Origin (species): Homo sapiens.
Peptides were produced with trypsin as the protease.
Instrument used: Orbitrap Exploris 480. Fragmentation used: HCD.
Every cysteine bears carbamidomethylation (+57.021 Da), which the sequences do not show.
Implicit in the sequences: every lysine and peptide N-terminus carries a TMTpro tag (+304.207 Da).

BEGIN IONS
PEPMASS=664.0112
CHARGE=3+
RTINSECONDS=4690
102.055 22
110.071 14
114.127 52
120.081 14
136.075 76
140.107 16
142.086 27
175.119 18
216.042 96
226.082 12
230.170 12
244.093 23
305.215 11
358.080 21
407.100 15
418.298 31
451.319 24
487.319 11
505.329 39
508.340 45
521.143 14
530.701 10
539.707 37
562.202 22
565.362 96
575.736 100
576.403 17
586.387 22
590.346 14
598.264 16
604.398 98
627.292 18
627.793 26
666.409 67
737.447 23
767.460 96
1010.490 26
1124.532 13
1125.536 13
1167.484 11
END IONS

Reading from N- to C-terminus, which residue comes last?
K (lysine).

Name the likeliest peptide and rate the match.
{"ISVYY(ph)NEATGGK": 0.98}

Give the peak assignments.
[(604.398, "b3"), (216.042, "imm. Y(ph)"), (767.460, "b4"), (565.362, "y3"), (136.075, "imm. Y"), (666.409, "y4"), (508.340, "y2"), (505.329, "b2"), (418.298, "b1"), (1010.490, "b5"), (451.319, "y1"), (244.093, "internal-NE"), (737.447, "y5"), (586.387, "b3-H2O"), (102.055, "imm. E"), (358.080, "internal-Y(ph)N"), (576.403, "a3"), (407.100, "internal-YY(ph)"), (521.143, "internal-YY(ph)N"), (1125.536, "b6 isotope"), (1124.532, "b6"), (226.082, "internal-NE-H2O"), (305.215, "whole tag"), (487.319, "b2-H2O")]

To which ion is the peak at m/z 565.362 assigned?
You are looking at y3 at m/z 565.362, which corresponds to the last 3 residues (GGK), charge 1+.

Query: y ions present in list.
y1, y2, y3, y4 and y5.

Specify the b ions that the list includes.
b1, b2, b3, b4, b5 and b6.